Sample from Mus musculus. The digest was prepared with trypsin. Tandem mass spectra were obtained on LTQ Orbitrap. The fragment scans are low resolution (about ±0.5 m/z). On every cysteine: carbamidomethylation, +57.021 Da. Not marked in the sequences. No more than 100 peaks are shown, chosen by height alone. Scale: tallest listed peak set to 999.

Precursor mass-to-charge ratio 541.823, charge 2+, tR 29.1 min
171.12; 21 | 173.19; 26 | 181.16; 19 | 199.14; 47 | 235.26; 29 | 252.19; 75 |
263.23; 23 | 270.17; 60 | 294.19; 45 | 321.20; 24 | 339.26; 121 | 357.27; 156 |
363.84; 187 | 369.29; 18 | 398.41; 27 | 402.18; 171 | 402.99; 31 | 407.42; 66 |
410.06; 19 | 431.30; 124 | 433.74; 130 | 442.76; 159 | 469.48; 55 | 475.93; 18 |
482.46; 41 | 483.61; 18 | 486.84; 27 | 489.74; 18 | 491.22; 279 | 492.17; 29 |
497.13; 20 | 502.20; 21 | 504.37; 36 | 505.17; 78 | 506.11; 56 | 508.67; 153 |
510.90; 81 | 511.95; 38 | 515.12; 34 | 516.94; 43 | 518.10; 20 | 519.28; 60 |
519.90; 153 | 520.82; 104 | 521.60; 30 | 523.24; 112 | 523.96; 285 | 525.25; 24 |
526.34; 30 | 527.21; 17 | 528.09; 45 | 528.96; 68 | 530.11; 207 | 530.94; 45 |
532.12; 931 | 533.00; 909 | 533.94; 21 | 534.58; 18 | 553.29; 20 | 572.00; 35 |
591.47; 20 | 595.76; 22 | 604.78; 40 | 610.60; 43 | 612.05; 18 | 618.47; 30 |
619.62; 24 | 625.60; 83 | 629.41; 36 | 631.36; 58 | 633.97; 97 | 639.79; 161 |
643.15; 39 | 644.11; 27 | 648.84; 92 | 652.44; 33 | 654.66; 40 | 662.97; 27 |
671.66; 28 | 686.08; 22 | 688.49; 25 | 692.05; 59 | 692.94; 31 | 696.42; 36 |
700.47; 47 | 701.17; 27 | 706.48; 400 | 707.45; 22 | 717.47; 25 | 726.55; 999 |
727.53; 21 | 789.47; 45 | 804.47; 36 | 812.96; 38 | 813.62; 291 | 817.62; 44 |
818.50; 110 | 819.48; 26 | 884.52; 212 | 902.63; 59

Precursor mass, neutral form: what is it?
1081.631 Da, the result of (m/z minus 1.00728) times 2.

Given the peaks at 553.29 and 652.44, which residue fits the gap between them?
gap=99.15; residue=valine (V); residue mass=99.07

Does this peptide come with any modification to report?
Yes, namely a heavy SILAC label on R10.

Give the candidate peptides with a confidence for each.
TPASPVVHIR(+6.02), probability 99%

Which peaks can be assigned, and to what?
294.19 [y2], 431.30 [y3], 629.41 [y5], 726.55 [y6], 363.84 [y6 2+], 813.62 [y7], 199.14 [b2], 270.17 [b3], 357.27 [b4], 553.29 [b6], 652.44 [b7], 789.47 [b8], 902.63 [b9], 252.19 [b3-H2O], 339.26 [b4-H2O], 171.12 [a2], 442.76 [y8 2+ or b9-H2O 2+], 884.52 [y8 or b9-H2O], 727.53 [y6 isotope]

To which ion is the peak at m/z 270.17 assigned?
It is b3 at m/z 270.17: the first 3 residues (TPA), charge 1+.